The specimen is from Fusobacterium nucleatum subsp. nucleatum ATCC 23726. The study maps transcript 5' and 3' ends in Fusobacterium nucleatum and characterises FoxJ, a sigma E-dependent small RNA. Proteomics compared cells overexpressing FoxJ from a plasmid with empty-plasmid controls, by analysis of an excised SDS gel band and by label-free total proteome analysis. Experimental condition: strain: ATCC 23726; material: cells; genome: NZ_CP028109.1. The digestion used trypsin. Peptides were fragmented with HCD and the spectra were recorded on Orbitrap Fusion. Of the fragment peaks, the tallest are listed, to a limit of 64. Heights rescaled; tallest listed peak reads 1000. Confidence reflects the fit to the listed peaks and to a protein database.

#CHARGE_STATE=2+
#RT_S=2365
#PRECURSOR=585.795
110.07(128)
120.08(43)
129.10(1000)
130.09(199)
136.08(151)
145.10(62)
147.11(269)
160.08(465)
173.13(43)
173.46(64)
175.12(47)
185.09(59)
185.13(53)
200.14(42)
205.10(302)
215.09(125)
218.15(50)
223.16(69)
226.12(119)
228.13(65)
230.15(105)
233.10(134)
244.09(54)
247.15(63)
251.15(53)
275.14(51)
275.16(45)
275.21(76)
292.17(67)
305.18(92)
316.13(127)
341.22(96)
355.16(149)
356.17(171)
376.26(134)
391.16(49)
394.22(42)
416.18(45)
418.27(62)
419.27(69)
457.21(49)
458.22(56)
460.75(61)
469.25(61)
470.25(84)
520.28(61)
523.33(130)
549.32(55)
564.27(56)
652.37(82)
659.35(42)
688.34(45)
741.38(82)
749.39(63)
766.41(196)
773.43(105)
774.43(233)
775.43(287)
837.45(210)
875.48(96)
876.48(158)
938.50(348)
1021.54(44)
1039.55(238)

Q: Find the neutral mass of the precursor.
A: That works out to 1169.575 Da: (m/z − 1.00728) × 2.

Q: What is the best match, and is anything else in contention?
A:
1. MTTANEFTKK (0.99)

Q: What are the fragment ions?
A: 147.11 [y1]; 275.21 [y2]; 376.26 [y3]; 523.33 [y4]; 652.37 [y5]; 766.41 [y6]; 837.45 [y7]; 938.50 [y8]; 1039.55 [y9]; 520.28 [y9(2+)]; 233.10 [b2]; 129.10 [y1-H2O]; 130.09 [y1-NH3]; 749.39 [y6-NH3]; 460.75 [y8-H2O(2+)]; 1021.54 [y9-H2O]; 215.09 [b2-H2O]; 316.13 [b3-H2O]; 205.10 [a2]; 391.16 [int(NEF)]; 416.18 [int(TANE)]; 120.08 [imm. F]

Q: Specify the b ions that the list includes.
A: b2.

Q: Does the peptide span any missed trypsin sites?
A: The missed-cleavage count is 1, with no cut after K9.

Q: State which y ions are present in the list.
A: y1, y2, y3, y4, y5, y6, y7, y8 and y9.